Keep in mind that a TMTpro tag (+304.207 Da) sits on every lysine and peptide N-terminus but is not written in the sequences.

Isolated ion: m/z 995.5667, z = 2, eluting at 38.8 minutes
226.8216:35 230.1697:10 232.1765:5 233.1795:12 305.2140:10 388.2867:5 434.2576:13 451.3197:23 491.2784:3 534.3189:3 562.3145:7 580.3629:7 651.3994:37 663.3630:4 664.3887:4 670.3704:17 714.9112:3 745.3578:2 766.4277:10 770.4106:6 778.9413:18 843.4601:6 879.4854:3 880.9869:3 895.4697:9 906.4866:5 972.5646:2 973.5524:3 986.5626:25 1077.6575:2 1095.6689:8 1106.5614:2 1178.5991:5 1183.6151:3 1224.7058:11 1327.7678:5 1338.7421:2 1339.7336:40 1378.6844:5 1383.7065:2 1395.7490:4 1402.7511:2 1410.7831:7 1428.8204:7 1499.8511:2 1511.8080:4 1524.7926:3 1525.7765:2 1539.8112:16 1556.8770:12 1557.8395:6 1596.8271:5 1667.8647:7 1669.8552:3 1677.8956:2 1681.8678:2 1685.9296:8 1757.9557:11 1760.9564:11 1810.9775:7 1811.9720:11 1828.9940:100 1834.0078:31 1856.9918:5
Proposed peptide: EGATKEDAEK
Estimated confidence: 99%
PTMs: only the fixed ones
Molecular formula: C67[13C]21H147N15[15N]6O29
Monoisotopic mass: 1989.1200 Da
Cleavages seen: 9 of 9
Source protein: Large ribosomal subunit protein bL12 (rplL, Q6MJ06)
Residues: 98-107
Species: Bdellovibrio bacteriovorus
Observed mass: 1989.119 Da
Residues the ladder does not order: none
Matched peaks: 1339.7336 = b7, 651.3994 = y3, 986.5626 = prec-H2O 2+, 451.3197 = y1, 778.9413 = y9 2+, 670.3704 = b7 2+, 1539.8112 = b9, 434.2576 = b1, 1556.8770 = y9, 1224.7058 = b6, 305.2140 = whole tag, 766.4277 = y4, 895.4697 = y5, 1095.6689 = b5, 580.3629 = y2, 1428.8204 = y7, 1410.7831 = b8, 562.3145 = b3, 770.4106 = b9 2+, 1327.7678 = y6, 664.3887 = y6 2+, 663.3630 = b4, 714.9112 = y7 2+, 491.2784 = b2, 534.3189 = a3, 1077.6575 = b5-H2O, 1499.8511 = y8

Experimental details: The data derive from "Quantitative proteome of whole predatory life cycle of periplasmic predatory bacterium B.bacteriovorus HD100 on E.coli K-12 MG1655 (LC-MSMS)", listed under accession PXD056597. Sample: Bdellovibrio bacteriovorus HD100. Experimental condition: strain: HD100 and K-12 MG1655; material: cell pellet; genotype: wild type; medium: Ca/HEPES buffer. The peptides result from digestion with trypsin. The mass spectrometer used for acquisition was Orbitrap Fusion Lumos.